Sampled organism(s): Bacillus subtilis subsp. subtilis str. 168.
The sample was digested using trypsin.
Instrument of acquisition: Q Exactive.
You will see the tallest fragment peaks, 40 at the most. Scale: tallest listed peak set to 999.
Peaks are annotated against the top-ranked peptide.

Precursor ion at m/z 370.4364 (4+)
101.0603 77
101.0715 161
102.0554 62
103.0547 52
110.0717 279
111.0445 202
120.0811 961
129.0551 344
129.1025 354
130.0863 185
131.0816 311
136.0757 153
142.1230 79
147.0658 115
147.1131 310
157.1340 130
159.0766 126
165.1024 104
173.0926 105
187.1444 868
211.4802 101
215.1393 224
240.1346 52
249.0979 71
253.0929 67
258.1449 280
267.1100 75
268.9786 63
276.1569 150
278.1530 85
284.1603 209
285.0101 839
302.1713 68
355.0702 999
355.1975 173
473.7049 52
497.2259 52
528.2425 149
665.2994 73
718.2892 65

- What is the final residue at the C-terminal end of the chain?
  That is lysine (K).

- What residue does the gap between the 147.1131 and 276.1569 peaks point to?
  It works out to 129.0438, which fits glutamate (E) (residue mass 129.0426).

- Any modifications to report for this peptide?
  No, none.

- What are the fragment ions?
  m/z 147.1131: y(1)
m/z 276.1569: y(2)
m/z 528.2425: y(4)
m/z 665.2994: y(5)
m/z 497.2259: y(8) 2+
m/z 215.1393: b(2)
m/z 302.1713: b(3)
m/z 129.1025: y(1)-H2O
m/z 130.0863: y(1)-NH3
m/z 258.1449: y(2)-H2O
m/z 284.1603: b(3)-H2O
m/z 355.1975: b(4)-H2O
m/z 187.1444: a(2)
m/z 101.0715: immonium Q
m/z 102.0554: immonium E
m/z 110.0717: immonium H

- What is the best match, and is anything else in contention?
  TLSAIAEQHHDEK - 99%

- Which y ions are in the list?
  y1, y2, y4, y5 and y8.